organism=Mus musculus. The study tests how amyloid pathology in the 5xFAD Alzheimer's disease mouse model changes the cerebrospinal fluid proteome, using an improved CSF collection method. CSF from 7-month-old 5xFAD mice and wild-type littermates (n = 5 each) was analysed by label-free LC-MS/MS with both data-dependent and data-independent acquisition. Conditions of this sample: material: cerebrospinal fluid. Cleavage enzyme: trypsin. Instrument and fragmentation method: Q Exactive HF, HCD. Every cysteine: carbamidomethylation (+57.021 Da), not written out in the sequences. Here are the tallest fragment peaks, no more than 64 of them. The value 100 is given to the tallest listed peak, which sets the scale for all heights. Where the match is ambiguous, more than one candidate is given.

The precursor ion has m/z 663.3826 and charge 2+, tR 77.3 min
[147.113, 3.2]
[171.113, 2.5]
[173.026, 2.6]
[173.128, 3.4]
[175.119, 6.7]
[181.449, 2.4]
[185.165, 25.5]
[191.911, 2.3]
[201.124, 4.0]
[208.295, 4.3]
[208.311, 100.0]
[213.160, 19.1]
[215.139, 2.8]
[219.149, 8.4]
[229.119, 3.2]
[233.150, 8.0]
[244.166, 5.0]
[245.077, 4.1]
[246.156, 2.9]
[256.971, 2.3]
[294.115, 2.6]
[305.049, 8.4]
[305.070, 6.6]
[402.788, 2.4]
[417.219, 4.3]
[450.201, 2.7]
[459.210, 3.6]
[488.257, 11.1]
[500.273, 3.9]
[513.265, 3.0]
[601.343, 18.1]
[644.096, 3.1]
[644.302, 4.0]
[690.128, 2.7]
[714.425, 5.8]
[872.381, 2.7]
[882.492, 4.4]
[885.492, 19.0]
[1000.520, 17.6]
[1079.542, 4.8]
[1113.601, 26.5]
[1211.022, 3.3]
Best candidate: LVLDGNLLANQR, probability 99%
PTMs: none
Formula: C57H100N18O18
Precursor mass error: +3.3 ppm
Intensity explained: 43%
Bond coverage: 8 of 11
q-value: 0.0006
Precursor neutral mass: 1324.751 Da
Residues the ladder does not order: L1-V2, G5-N6, N10-Q11
Marked peaks: 1113.601 -> y10+; 185.165 -> a2+; 213.160 -> b2+; 885.492 -> y8+; 601.343 -> y5+; 1000.520 -> y9+; 488.257 -> y4+; 175.119 -> y1+; 714.425 -> y6+; 417.219 -> y3+; 201.124 -> internal LD-CO; 229.119 -> internal LD